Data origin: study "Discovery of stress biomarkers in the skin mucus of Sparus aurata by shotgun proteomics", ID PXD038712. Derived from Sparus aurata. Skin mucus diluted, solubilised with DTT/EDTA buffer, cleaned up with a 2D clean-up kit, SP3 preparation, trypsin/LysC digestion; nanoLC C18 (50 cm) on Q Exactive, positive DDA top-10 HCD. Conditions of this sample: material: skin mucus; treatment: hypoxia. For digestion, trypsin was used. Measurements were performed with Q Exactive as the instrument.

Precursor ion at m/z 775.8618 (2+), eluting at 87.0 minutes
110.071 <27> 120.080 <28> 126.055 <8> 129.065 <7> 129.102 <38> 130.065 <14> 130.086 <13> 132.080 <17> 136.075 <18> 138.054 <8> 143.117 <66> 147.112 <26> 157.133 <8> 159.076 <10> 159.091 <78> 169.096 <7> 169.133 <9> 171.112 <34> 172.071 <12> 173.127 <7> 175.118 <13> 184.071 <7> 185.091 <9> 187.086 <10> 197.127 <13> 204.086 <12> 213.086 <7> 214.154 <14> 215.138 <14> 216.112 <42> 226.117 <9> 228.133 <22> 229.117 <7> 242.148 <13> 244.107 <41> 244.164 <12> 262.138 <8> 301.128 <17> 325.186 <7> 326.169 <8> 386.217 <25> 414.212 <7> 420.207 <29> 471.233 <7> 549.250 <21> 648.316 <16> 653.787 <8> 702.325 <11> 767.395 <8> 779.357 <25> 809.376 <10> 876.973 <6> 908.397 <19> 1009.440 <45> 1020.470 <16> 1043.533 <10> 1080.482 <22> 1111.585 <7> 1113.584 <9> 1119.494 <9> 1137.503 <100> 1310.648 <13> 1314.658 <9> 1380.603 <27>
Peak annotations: 147.11 = y(1)+ +K, 262.14 = y(2)+ +D, 420.21 = y(4)+ +SA, 549.25 = y(5)+ +E, 648.32 = y(6)+ +V, 779.36 = y(7)+ +M, 908.40 = y(8)+ +E, 1009.44 = y(9)+ +T, 1080.48 = y(10)+ +A, 1137.50 = y(11)+ +G, 1380.60 = y(13)+ +GW, 171.11 = b(2)+ +AV, 228.13 = b(3)+ +G, 414.21 = b(4)+ +W, 471.23 = b(5)+ +G, 129.10 = y(1)-H2O+, 130.09 = y(1)-NH3+, 1119.49 = y(11)-H2O+, 653.79 = y(12)-NH3++, 143.12 = a(2)+, 386.22 = a(4)+, 129.07 = int GA, 159.08 = int SA, 216.11 = int GW-CO, 229.12 = int VE, 244.11 = int GW, 301.13 = int GWG, 159.09 = imm(W)
Best candidate: AVGWGATEMVESADK
Confidence in the match: 0.99
Also possible: none
PTMs: none; Formula: C66H103N17O24S; Calculated monoisotopic mass: 1549.7083 Da; Explained intensity: 65%; Bond coverage: 12 of 14; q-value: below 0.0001; Measured neutral mass: 1549.709 Da; Residues whose order the peaks leave open: A1-V2, S12-A13